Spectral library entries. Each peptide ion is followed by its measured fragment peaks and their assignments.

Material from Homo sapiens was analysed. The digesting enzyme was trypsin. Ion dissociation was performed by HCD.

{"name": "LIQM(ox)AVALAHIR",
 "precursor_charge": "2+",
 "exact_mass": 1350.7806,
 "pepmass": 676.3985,
 "masses": [127.038, 133.086, 137.449, 155.071, 156.320, 168.484, 192.420, 199.181, 227.175, 242.017, 242.148, 288.202, 355.235, 478.283, 496.299, 515.774, 522.310, 522.800, 533.785, 554.308, 555.300, 609.380, 680.420, 743.211, 779.486, 850.531, 933.572, 934.562, 997.561, 1061.623],
 "heights": [65, 233, 60, 84, 68, 68, 76, 434, 103, 80, 112, 135, 168, 110, 410, 153, 142, 169, 232, 836, 134, 224, 1000, 112, 510, 865, 549, 181, 407, 442],
 "label": ["", "", "", "", "", "", "", "a2", "b2", "", "IQ internal", "y2", "b3", "", "y4", "", "", "", "", "", "b5-H2O", "y5", "y6", "", "y7", "y8", "", "", "y9", "y10-CH4SO"]}
Conf.: 99%

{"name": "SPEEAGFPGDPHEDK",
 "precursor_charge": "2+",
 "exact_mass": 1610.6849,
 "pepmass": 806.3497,
 "masses": [102.055, 120.081, 136.076, 147.113, 157.097, 185.092, 199.108, 227.103, 235.119, 259.092, 262.139, 270.109, 296.124, 312.119, 314.134, 322.187, 356.145, 364.162, 373.173, 391.180, 415.183, 425.166, 427.182, 443.177, 447.703, 462.232, 479.185, 484.206, 486.219, 496.204, 514.214, 528.245, 536.201, 545.230, 553.225, 571.234, 607.281, 616.262, 625.293, 631.272, 633.267, 673.285, 682.296, 690.308, 700.292, 718.303, 739.341, 740.327, 748.287, 762.830, 766.309, 796.359, 797.344, 876.385, 894.393, 900.369, 987.403, 1027.444, 1041.458, 1098.483, 1169.521, 1221.500, 1298.565, 1427.606],
 "heights": [62, 33, 30, 35, 120, 165, 23, 104, 91, 44, 52, 47, 89, 34, 152, 38, 184, 35, 54, 52, 45, 46, 66, 224, 31, 35, 61, 22, 52, 71, 160, 45, 30, 34, 69, 110, 66, 46, 1000, 37, 40, 26, 37, 182, 124, 217, 29, 26, 69, 44, 34, 40, 98, 53, 870, 22, 106, 27, 100, 274, 164, 24, 74, 33],
 "label": ["imm. E", "imm. F", "", "y1", "a2", "b2", "PE-CO internal", "PE internal", "PH internal", "EE internal", "y2", "PGD internal", "b3-H2O", "", "b3", "", "PEE internal", "PHE internal", "y3-H2O", "y3", "a4", "b4-H2O", "PEEA internal", "b4", "y8^2+", "", "DPHE internal", "PEEAG internal", "a5", "b5-H2O", "b5", "y4", "", "", "b6-H2O", "b6", "y5-H2O", "", "y5", "PEEAGF internal", "", "", "", "a7", "b7-H2O", "b7", "", "", "", "y14^2+", "", "", "y7", "y8-H2O", "y8", "", "b10", "", "y9", "y10", "y11", "", "y12", "y13"]}
Conf.: 99%

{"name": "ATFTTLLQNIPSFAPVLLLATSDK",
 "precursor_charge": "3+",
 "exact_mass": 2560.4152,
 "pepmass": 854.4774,
 "masses": [101.071, 120.081, 129.102, 136.075, 145.097, 147.112, 157.097, 167.081, 169.133, 173.092, 185.092, 197.128, 200.139, 228.134, 242.149, 243.108, 249.123, 262.138, 268.165, 302.149, 304.164, 310.212, 314.149, 332.160, 339.165, 349.171, 356.192, 375.201, 385.186, 403.197, 421.207, 423.296, 441.281, 450.218, 469.278, 486.231, 504.243, 521.255, 528.817, 536.379, 564.339, 599.318, 607.420, 617.328, 634.339, 712.401, 729.912, 730.412, 747.423, 858.470, 860.508, 876.481, 959.573, 972.513, 973.510, 990.523, 1056.627, 1085.596, 1103.606, 1127.665, 1274.730, 1361.766, 1440.808, 1458.818],
 "heights": [73, 754, 64, 73, 103, 94, 96, 125, 235, 176, 207, 224, 124, 59, 119, 186, 59, 49, 49, 150, 65, 137, 251, 290, 50, 90, 264, 129, 55, 413, 91, 85, 62, 168, 137, 89, 120, 241, 384, 47, 59, 172, 53, 223, 244, 109, 303, 384, 224, 52, 257, 106, 82, 92, 97, 237, 1000, 77, 276, 169, 86, 73, 62, 648],
 "label": ["imm. Q", "imm. F", "y1-H2O", "", "a2", "y1", "PS-CO internal", "PS-H2O internal", "PV-CO internal", "b2", "PS internal", "PV internal", "NI-CO internal", "NI internal", "LQ internal", "QN internal", "TF internal", "y2", "APV internal", "b3-H2O", "", "PVL internal", "PSF-H2O internal", "PSF internal", "", "y3", "LQN internal", "", "", "b4-H2O", "b4", "PVLL internal", "", "y4", "LLQN internal", "", "b5-H2O", "y5", "y10^2+", "PVLLL internal", "y11^2+", "PSFAPV internal", "PVLLLA internal", "b6-H2O", "y6", "", "y14^2+", "b7-H2O", "y7", "b8-H2O", "y8", "b8", "y9", "b9-H2O", "b9-H2O isotope", "b9", "y10", "b10-H2O", "b10", "y11", "y12", "y13", "y14-H2O", "y14"]}
Conf.: 99%

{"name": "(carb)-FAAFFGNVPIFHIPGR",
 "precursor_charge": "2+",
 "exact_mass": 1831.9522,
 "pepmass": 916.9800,
 "masses": [120.081, 127.636, 137.742, 154.784, 161.793, 164.738, 169.612, 170.319, 191.082, 193.050, 210.179, 237.076, 262.118, 329.194, 333.155, 333.279, 349.774, 374.060, 385.090, 480.222, 488.896, 672.839, 726.409, 796.068, 814.982, 861.731, 897.427, 936.545, 1157.159, 1206.676, 1353.744, 1461.911, 1500.821, 1854.097],
 "heights": [87, 43, 53, 47, 61, 49, 49, 53, 47, 155, 54, 72, 435, 440, 639, 68, 66, 66, 135, 258, 73, 77, 108, 85, 139, 84, 123, 1000, 85, 433, 388, 93, 126, 93],
 "label": ["imm. F", "", "", "", "", "", "", "", "b1", "", "", "", "b2", "y3", "b3", "", "", "", "", "b4", "", "", "y6", "", "", "", "b8", "y8", "", "y11", "y12", "", "y13", ""]}
Conf.: 99%

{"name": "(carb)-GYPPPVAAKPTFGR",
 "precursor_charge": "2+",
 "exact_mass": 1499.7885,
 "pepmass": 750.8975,
 "masses": [101.071, 110.071, 120.081, 126.055, 129.102, 130.086, 136.075, 147.112, 157.097, 158.055, 159.091, 167.117, 173.128, 175.119, 185.164, 195.112, 201.122, 204.134, 229.092, 229.117, 235.119, 236.102, 260.196, 264.097, 320.160, 328.161, 336.118, 361.150, 375.225, 391.234, 432.244, 449.201, 462.272, 475.179, 492.207, 522.303, 550.262, 570.828, 577.306, 595.307, 619.354, 630.777, 661.404, 682.328, 700.888, 705.409, 708.390, 729.390, 733.385, 734.371, 740.364, 741.855, 742.872, 776.447, 812.394, 847.476, 848.490, 941.434, 1043.598, 1070.473, 1140.650, 1169.548, 1237.710, 1241.566],
 "heights": [21, 55, 58, 58, 117, 33, 204, 97, 29, 28, 18, 18, 19, 45, 20, 39, 27, 17, 64, 23, 35, 19, 150, 144, 21, 25, 78, 82, 20, 39, 51, 48, 23, 19, 72, 116, 16, 365, 77, 133, 1000, 20, 24, 25, 29, 24, 381, 45, 26, 200, 16, 116, 54, 39, 21, 54, 18, 25, 135, 47, 251, 17, 39, 16],
 "label": ["", "", "imm. F", "", "", "", "imm. Y", "", "", "", "", "PP-CO internal", "", "y1", "", "PP internal", "", "", "", "", "", "a2", "", "b2", "", "", "", "b3", "", "PPPV internal", "", "", "PPPVA internal", "", "", "y10^2+", "", "y11^2+", "y5", "", "y12^2+", "", "", "", "y13^2+", "y6", "", "", "", "", "", "", "", "y7", "", "y8", "", "", "y10", "", "y11", "", "y12", ""]}
Conf.: 99%